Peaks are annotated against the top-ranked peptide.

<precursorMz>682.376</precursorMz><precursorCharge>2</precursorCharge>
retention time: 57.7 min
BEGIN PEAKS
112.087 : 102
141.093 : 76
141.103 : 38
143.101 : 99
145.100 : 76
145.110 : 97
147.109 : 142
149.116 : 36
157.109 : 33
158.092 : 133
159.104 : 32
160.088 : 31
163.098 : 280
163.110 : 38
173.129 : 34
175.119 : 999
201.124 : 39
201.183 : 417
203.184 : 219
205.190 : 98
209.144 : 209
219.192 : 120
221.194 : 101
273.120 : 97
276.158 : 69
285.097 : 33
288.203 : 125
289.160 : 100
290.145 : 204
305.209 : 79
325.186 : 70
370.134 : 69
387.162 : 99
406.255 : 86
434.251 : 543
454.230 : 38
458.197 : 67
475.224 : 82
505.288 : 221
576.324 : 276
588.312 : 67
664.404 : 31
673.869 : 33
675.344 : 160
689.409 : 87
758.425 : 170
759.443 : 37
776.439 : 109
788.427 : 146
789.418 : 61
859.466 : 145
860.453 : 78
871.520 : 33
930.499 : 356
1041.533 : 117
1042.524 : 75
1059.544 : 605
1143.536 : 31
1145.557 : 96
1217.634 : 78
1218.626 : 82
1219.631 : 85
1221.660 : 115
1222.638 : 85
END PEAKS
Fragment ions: 175.119 y1 +R; 290.145 y2 +D; 475.224 y4 +AN; 588.312 y5 +I; 675.344 y6 +S; 788.427 y7 +L; 859.466 y8 +A; 930.499 y9 +A; 434.251 b1 +[iTRAQ8plex]-E; 505.288 b2 +A; 576.324 b3 +A; 689.409 b4 +L; 776.439 b5 +S; 157.109 y1-H2O; 158.092 y1-NH3; 273.120 y2-NH3; 387.162 y3-NH3; 458.197 y4-NH3; 758.425 b5-H2O; 871.520 b6-H2O; 406.255 a1; 673.869 parent-NH3 2+; 173.129 int. LS-CO; 201.124 int. LS; 112.087 imm(R-NH3)
Best hit: [iTRAQ8plex]-EAALSIANDR
Match probability: 99%
Mods: an iTRAQ 8-plex tag on the N-terminus; Calculated monoisotopic mass: 1362.7410 Da; Matched intensity: 50%; Backbone bonds with an ion: 8 of 9; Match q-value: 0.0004; Species: Microcystis aeruginosa; Precursor neutral mass: 1362.737 Da

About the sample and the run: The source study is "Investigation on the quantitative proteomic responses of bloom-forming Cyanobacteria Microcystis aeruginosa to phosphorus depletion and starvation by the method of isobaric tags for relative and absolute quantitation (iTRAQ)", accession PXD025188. The sample was taken from Microcystis aeruginosa. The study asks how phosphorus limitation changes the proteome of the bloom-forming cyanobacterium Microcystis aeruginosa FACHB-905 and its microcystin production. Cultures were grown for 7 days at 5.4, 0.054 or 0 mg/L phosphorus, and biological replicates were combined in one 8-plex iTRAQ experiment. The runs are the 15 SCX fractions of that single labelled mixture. Conditions of this sample: strain: FACHB-905; material: cells; medium: BG-11 with varied phosphorus; time: 7 days; mixed conditions: phosphorus 5.4 mg/L (2 replicates), 0.054 mg/L (3 replicates), 0 mg/L (3 replicates); fraction: SCX fraction 5. Proteins were subjected to digestion with trypsin. Fragmentation: HCD; instrument: Q Exactive HF.